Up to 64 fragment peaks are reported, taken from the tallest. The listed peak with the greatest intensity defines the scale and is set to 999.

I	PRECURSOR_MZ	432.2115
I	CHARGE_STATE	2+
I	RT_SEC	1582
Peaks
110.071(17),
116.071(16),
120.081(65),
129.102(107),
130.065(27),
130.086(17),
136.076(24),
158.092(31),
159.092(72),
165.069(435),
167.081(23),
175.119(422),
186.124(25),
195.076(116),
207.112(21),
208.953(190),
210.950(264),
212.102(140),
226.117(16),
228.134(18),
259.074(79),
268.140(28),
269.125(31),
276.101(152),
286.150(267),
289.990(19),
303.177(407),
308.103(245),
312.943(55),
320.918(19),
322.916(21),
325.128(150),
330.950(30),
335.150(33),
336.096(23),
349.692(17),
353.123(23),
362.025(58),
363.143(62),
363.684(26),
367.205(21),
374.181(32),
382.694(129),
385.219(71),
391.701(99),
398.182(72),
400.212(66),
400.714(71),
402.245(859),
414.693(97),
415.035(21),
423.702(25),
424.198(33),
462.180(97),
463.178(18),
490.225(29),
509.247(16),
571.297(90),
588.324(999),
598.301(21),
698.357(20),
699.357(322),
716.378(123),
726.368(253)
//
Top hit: M[Oxidation]QWVQR - high
Precursor error: -4.1 ppm
From protein: Probable thioesterase PNKD (PNKD, Q8N490)
Neutral mass: 862.408 Da
Residues whose order the peaks leave open: none
Annotation: 588.324 y4, 402.245 y3, 175.119 y1, 303.177 y2, 699.357 y5-NH3, 286.150 y2-NH3, 276.101 b2, 212.102 b2-CH4SO, 716.378 y5, 462.180 b3, 571.297 y4-NH3, 259.074 b2-NH3, 159.092 imm. W, 398.182 b3-CH4SO, 385.219 y3-NH3, 400.212 precursor-CH4SO++, 158.092 y1-NH3, 423.702 precursor-NH3++, 228.134 int. VQ

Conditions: Sample from Homo sapiens. Proteins were proteolysed with trypsin. Note that fragmentation was by HCD.